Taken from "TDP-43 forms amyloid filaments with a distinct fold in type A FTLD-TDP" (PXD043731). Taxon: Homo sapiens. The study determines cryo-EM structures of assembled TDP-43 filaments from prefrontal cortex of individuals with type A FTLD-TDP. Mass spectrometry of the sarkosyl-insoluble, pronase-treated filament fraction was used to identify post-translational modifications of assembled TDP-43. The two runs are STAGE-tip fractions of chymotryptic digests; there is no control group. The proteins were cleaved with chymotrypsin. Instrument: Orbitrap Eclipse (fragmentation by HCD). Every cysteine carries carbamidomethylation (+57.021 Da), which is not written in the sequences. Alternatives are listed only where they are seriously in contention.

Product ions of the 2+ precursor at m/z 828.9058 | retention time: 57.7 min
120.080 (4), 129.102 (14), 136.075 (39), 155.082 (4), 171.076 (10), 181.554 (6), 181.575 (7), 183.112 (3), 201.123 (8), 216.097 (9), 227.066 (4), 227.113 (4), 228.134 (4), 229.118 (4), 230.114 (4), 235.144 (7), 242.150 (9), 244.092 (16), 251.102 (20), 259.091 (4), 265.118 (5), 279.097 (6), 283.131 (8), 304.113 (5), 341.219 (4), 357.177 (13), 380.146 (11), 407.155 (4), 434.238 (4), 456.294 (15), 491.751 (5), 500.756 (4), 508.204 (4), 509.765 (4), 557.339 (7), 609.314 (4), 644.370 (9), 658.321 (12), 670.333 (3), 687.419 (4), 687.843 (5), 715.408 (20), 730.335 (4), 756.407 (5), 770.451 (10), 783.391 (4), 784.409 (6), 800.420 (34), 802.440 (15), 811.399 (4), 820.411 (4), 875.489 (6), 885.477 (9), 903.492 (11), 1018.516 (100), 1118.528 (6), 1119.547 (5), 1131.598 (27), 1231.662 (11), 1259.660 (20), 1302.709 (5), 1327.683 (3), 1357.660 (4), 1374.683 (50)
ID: SRIVTSASTDLQDYT
Match confidence: almost certain
Mods: none
Elemental formula: C69H113N19O28
Monoisotopic mass: 1655.8002 Da
Precursor error: -1.9 ppm
Backbone bonds with an ion: 10 of 14
Taxon: Homo sapiens
Order not fixed by the main ion series: S1-V4, Y14-T15
Peak labels:
imm(Y)	136.075
int(VT-H2O)	183.112
int(VT)	201.123
int(QD-CO)	216.097
b2-NH3	227.113
int(DL)	229.118
int(LQ)	242.150
int(QD)	244.092
int(DY-CO)	251.102
y2-H2O	265.118
int(DY)	279.097
y2	283.131
int(STD)	304.113
int(DLQ)	357.177
y3-H2O	380.146
int(QDY)	407.155
b4	456.294
b10-H2O++	500.756
y4-H2O	508.204
b10++	509.765
b5	557.339
b6	644.370
b13++	687.843
b7	715.408
b8	802.440
a9	875.489
b9-H2O	885.477
b9	903.492
b10	1018.516
b11	1131.598
a12	1231.662
b12	1259.660
b13-NH3	1357.660
b13	1374.683